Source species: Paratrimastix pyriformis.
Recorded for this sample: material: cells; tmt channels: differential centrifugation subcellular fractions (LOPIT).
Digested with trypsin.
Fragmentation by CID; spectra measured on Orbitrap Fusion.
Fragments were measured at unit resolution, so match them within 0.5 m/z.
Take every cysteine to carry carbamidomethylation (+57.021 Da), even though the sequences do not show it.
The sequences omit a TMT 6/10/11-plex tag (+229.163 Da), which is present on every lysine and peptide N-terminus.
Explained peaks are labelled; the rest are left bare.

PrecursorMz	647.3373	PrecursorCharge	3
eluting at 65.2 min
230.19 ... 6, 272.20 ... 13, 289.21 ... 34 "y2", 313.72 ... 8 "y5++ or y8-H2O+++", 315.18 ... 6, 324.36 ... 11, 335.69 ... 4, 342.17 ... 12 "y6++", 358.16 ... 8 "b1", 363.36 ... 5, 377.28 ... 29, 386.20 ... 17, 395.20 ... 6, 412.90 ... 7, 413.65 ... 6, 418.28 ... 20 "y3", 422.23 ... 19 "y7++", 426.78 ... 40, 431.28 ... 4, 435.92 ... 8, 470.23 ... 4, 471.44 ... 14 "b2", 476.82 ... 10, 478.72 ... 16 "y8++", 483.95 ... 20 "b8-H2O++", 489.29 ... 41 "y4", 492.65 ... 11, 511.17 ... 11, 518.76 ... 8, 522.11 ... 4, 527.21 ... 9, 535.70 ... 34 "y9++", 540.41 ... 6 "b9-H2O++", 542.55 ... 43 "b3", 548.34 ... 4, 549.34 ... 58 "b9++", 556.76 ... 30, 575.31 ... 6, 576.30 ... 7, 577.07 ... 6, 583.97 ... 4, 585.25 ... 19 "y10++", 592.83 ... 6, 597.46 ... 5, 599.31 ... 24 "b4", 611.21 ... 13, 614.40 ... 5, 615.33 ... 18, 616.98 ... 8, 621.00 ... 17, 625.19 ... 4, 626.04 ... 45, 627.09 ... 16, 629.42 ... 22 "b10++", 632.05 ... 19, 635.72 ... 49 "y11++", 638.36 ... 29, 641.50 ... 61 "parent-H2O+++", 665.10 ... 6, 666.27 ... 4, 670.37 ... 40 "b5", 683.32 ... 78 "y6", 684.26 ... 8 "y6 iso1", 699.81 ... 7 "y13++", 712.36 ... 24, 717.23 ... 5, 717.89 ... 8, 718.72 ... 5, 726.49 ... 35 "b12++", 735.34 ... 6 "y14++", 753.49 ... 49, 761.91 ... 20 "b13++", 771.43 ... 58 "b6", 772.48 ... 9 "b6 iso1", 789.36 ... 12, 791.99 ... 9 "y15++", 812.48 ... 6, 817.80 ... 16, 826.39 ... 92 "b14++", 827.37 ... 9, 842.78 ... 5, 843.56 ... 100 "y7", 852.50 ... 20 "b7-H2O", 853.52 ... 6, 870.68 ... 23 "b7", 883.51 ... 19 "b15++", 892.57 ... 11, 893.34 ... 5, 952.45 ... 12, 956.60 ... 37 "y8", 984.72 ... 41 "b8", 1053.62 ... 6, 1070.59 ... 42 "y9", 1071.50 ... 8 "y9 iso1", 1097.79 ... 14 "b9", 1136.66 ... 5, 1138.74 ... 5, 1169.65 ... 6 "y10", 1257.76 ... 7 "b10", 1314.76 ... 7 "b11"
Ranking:
- QLAGATVNLCGHAENR | 99%
Modifications: only the fixed ones | Chemical formula: C77[13C]4H135N26[15N]O26S | Precursor error: +0.2 ppm | Matched intensity: 64% | From protein: Importin subunit alpha (PAPYR_3162, A0ABQ8UMY3) | Location: 395-410 | Species: Paratrimastix pyriformis | Observed mass: 1938.990 Da | Residues the ladder does not order: none